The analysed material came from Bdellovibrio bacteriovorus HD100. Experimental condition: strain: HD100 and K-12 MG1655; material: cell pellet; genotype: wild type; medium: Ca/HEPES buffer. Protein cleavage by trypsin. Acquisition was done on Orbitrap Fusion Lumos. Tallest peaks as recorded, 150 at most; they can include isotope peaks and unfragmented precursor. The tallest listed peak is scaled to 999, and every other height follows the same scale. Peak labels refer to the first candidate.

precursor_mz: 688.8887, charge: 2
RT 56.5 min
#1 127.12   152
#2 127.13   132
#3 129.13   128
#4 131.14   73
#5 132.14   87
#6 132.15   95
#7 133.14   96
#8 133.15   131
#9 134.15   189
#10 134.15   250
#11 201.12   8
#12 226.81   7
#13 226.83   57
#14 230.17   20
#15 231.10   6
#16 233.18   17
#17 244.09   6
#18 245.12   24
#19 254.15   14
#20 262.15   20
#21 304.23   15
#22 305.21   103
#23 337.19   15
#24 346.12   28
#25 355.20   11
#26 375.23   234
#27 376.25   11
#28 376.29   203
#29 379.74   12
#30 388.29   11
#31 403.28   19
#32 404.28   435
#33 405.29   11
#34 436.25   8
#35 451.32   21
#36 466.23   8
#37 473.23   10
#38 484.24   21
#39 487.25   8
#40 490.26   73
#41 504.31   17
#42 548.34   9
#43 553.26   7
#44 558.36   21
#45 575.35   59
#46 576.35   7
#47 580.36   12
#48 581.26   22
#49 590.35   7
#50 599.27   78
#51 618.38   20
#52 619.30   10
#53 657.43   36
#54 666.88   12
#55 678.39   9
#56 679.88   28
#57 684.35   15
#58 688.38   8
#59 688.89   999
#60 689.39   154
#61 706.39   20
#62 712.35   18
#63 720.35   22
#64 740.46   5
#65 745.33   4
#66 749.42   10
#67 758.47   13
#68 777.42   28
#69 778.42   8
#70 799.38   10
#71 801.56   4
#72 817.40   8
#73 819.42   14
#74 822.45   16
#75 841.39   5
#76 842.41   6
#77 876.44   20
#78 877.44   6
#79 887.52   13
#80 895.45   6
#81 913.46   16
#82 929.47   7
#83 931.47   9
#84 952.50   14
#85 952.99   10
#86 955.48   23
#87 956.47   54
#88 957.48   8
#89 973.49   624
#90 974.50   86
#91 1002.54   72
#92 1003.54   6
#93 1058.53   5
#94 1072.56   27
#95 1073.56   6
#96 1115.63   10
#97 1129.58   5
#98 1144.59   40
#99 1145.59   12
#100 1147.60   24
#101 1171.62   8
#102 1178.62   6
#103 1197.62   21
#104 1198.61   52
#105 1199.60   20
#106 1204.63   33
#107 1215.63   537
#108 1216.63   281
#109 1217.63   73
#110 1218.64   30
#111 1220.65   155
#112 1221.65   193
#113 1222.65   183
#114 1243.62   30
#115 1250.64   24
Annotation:
ion	m/z
y2	262.15
y3	375.23
y4	490.26
y5	619.30
y6	720.35
y7	819.42
y8	876.44
y9	973.49
y9 2+	487.25
b1	404.28
b3	558.36
b4	657.43
b5	758.47
b6	887.52
b7	1002.54
b8	1115.63
y2-NH3	245.12
y4-NH3	473.23
y9-H2O	955.48
y9-NH3	956.47
b5-H2O	740.46
a1	376.29
prec-H2O 2+	679.88
prec 2+	688.89
int. VT	201.12
int. TE	231.10
int. PGV	254.15
int. TED	346.12
int. PGVT	355.20
int. PGVTE	484.24
int. PGVTED	599.27
tag ion	305.21
reporter	127.12
reporter	127.13
reporter	129.13
reporter	131.14
reporter	132.14
reporter	132.15
reporter	133.14
reporter	133.15
reporter	134.15
reporter	134.15
b1 13C	405.29
prec 2+ 13C	689.39
y8 13C	877.44
y9 13C	974.50
b7 13C	1003.54
Candidate peptides:
- [TMTpro]-VPGVTEDISR	99%
Modifications: a TMTpro tag on the N-terminus | Chemical formula: C53[13C]7H102N14[15N]2O20 | Explained intensity: 67% | Protein match: 4-hydroxyphenylpyruvate dioxygenase (Bd3543, Q6MHJ8) | Position in protein: 278-287 | Neutral mass: 1375.763 Da | Residues the ladder does not order: S9-R10